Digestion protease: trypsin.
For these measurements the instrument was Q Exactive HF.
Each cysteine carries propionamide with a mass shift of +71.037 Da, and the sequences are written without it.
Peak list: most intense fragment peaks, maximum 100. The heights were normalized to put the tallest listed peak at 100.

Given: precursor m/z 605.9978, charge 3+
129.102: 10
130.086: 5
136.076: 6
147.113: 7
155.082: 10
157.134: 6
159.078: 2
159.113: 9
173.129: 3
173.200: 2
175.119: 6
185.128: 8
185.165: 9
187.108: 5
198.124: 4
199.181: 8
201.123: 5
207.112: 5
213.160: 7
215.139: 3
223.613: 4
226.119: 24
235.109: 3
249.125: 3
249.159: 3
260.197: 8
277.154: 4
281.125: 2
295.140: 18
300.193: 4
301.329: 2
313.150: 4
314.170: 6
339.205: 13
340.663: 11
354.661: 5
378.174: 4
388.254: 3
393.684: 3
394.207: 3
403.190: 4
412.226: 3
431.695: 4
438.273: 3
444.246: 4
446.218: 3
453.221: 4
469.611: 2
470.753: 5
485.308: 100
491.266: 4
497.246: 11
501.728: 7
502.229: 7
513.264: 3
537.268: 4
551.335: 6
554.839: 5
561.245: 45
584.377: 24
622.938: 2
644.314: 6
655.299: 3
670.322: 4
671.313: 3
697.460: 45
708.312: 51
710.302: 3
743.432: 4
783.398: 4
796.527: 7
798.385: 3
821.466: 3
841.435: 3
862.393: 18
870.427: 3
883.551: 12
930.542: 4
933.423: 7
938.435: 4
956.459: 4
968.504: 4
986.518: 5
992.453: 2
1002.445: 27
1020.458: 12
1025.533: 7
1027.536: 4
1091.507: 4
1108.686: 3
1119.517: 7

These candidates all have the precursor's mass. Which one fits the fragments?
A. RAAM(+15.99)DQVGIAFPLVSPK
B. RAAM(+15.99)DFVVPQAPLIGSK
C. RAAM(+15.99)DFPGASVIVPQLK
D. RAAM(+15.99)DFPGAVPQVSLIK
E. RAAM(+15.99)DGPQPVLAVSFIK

C, sequence RAAM(+15.99)DFPGASVIVPQLK. Matches (b and y ions) = 5 for A, 9 for B, 22 for C, 15 for D and 7 for E.

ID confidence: firm, 99%
Matched peaks: 129.10 is y_1-H2O, 130.09 is y_1-NH3, 147.11 is y_1, 155.08 is PG internal, 159.08 is AS internal, 159.11 is SV-CO internal, 185.17 is VI-CO internal, 187.11 is SV internal, 198.12 is PQ-CO internal, 213.16 is VI internal, 223.61 is b_4++, 226.12 is PQ internal, 260.20 is y_2, 281.13 is b_5++, 300.19 is SVI internal, 313.15 is PGAS internal, 339.21 is PQL internal, 354.66 is b_6++, 388.25 is y_3, 403.19 is b_7++, 431.70 is b_8++, 438.27 is IVPQ internal, 446.22 is b_4, 485.31 is y_4, 497.25 is b_5-CH4SO, 501.73 is b_10-H2O++, 502.23 is b_10-H2O++ iso1, 554.84 is y_11++, 561.25 is b_5, 584.38 is y_5, 644.31 is b_6-CH4SO, 697.46 is y_6, 708.31 is b_6, 796.53 is y_7, 798.39 is b_8-CH4SO, 862.39 is b_8, 883.55 is y_8, 933.42 is b_9, 956.46 is b_10-CH4SO, 1002.45 is b_10-H2O, 1020.46 is b_10, 1108.69 is y_11, 1119.52 is b_11